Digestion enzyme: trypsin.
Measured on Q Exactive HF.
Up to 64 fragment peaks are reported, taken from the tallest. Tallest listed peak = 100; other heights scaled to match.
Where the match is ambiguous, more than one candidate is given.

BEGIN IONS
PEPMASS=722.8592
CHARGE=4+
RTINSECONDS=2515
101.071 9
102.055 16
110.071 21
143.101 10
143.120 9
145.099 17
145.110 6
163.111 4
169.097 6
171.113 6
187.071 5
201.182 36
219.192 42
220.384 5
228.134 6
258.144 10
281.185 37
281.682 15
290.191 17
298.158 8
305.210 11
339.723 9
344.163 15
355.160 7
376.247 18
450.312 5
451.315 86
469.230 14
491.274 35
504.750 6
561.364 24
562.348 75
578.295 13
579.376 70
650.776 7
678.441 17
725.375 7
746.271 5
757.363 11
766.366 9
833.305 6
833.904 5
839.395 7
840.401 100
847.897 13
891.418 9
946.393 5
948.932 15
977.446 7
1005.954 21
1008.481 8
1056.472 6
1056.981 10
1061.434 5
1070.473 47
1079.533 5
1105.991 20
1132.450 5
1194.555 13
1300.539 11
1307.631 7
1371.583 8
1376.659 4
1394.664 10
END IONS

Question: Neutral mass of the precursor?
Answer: That works out to 2887.408 Da: (m/z − 1.00728) × 4.

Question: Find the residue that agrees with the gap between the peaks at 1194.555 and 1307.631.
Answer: The gap amounts to 113.076; the matching residue is leucine or isoleucine (L/I) at residue mass 113.084.

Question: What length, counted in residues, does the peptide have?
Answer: Residues: 22.

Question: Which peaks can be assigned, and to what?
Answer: 451.32 (y1), 579.38 (y2), 290.19 (y2^2), 678.44 (y3), 339.72 (y3^2), 376.25 (b1), 491.27 (b2), 725.38 (b4), 840.40 (b5), 1008.48 (b7), 1079.53 (b8), 1194.56 (b9), 1307.63 (b10), 1394.66 (b11), 766.37 (b12^2), 847.90 (b13^2), 891.42 (b14^2), 948.93 (b15^2), 977.45 (b16^2), 1005.95 (b17^2), 1070.47 (b18^2), 1105.99 (b19^2), 561.36 (y2-18), 562.35 (y2-17), 281.68 (y2-17^2), 1376.66 (b11-18), 757.36 (b12-18^2), 169.10 (int PA), 171.11 (int AV), 187.07 (int AD), 228.13 (int VQ), 355.16 (int DPAA), 101.07 (imm. Q), 102.06 (imm. E), 110.07 (imm. H), 305.21 (whole tag)

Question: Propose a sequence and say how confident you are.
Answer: (+304.21)-ADSFDPAADLSHYSDGGEAVQK(+304.21) 0.99

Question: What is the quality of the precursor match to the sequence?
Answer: Since the calculated m/z is 722.8594, the error works out to -0.3 ppm.

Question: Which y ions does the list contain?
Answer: y1, y2 and y3.